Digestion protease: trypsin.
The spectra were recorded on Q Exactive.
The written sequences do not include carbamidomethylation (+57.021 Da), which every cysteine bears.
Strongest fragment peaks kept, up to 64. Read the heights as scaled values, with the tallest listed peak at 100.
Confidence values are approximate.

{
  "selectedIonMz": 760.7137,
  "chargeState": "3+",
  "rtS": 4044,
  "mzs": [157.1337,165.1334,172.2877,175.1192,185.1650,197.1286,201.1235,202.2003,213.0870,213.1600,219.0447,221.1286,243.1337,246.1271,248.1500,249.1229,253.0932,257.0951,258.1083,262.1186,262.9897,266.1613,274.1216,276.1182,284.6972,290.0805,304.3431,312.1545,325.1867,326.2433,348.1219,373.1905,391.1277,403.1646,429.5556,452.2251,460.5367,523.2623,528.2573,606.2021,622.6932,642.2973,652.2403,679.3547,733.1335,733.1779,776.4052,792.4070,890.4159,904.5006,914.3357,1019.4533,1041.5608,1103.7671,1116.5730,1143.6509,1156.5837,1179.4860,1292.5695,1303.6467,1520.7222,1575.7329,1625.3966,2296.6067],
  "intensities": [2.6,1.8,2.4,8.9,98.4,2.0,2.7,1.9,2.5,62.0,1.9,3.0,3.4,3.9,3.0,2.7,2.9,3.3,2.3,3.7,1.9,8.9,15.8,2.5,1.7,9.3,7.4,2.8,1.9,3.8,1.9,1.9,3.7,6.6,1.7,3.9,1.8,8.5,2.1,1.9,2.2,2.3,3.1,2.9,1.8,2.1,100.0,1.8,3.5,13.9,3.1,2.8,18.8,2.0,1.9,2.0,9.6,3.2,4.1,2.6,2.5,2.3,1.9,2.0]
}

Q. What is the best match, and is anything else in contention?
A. IVLCETFNFDHKPGVANYR (0.99)

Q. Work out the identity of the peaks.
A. 175.1192 [y1], 452.2251 [y3], 523.2623 [y4], 679.3547 [y6], 776.4052 [y7], 904.5006 [y8], 1041.5608 [y9], 1156.5837 [y10], 1303.6467 [y11], 213.1600 [b2], 326.2433 [b3], 185.1650 [a2], 221.1286 [internal TF-28], 246.1271 [internal LC-28], 249.1229 [internal TF], 253.0932 [internal DH], 262.1186 [internal FN], 266.1613 [internal HK], 274.1216 [internal LC], 290.0805 [internal CE], 325.1867 [internal PGVA], 373.1905 [internal VLC], 391.1277 [internal CET], 403.1646 [internal LCE], 528.2573 [internal FDHK]

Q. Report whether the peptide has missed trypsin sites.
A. None present.

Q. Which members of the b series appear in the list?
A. b2 and b3.